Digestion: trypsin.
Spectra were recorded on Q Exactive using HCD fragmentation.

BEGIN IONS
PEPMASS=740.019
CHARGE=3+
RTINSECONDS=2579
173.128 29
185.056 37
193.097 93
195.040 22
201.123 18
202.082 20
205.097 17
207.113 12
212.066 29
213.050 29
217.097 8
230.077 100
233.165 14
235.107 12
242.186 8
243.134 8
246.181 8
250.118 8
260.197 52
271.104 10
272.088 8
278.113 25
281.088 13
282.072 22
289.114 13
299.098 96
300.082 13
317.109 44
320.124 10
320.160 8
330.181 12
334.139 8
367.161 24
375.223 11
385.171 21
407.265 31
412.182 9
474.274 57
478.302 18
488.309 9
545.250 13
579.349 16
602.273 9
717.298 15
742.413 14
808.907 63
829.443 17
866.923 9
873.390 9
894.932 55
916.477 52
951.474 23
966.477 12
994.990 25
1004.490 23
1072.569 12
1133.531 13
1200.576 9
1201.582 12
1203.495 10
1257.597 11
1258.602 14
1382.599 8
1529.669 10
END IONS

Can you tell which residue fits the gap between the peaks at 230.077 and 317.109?
The match is serine (S): gap 87.032, residue mass 87.032.

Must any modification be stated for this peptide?
Yes, it carries carbamidomethylation on C9.

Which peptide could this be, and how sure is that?
DNSLGDIRC[+57.0215]DGVSSYTAFIK (very high, 99%)

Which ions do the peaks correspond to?
internal SL-CO 173.128
internal SL 201.123
a2 202.082
b2-H2O 212.066
b2-NH3 213.050
b2 230.077
y2-H2O 242.186
y2 260.197
a3 289.114
b3-H2O 299.098
b3-NH3 300.082
b3 317.109
internal TAF 320.160
y3 407.265
b4-H2O 412.182
y4 478.302
internal DIRC[+57.0215] 545.250
y5 579.349
y6 742.413
y14(2+) 808.907
y7 829.443
y16(2+) 894.932
y8 916.477
y17(2+) 951.474
y18(2+) 994.990
y10 1072.569
b11 1203.495